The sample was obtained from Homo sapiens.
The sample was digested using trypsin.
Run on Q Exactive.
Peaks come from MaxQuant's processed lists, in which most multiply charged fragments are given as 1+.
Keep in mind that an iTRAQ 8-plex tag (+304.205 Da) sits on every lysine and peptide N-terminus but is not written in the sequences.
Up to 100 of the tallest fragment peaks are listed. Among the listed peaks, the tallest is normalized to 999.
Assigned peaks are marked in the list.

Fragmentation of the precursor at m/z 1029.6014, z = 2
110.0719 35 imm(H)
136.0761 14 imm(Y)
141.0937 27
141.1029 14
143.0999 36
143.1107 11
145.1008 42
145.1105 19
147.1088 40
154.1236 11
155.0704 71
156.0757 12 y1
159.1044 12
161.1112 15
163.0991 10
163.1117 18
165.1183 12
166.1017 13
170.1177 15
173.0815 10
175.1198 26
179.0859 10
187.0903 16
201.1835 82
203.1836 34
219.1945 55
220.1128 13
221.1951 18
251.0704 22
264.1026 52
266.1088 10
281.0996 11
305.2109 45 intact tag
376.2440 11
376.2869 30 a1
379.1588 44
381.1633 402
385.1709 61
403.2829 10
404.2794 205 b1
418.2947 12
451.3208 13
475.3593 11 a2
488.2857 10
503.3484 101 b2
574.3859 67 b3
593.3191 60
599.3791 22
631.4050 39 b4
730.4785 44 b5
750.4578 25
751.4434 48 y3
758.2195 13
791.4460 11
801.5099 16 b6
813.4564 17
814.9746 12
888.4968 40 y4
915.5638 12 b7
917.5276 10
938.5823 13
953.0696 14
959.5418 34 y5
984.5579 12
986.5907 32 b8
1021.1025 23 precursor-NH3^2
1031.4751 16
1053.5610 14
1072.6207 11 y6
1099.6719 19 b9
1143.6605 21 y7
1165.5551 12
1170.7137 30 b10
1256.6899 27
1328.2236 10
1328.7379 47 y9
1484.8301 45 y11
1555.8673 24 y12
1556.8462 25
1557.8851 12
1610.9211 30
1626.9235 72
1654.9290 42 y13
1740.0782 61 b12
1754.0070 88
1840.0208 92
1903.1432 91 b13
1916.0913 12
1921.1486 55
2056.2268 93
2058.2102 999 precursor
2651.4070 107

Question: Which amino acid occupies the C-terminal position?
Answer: That is histidine (H).

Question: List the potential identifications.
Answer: VVAGVANALAHKYH, probability 0.99

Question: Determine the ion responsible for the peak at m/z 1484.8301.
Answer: At m/z 1484.8301 the ion is y11, which denotes the last 11 residues (GVANALAHKYH), charge 1+.

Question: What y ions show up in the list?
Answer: y1, y3, y4, y5, y6, y7, y9, y11, y12 and y13.

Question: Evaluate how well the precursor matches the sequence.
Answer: That is an error of -5.5 ppm, since the calculated m/z is 1029.6071.

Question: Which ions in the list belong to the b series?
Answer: b1, b2, b3, b4, b5, b6, b7, b8, b9, b10, b12 and b13.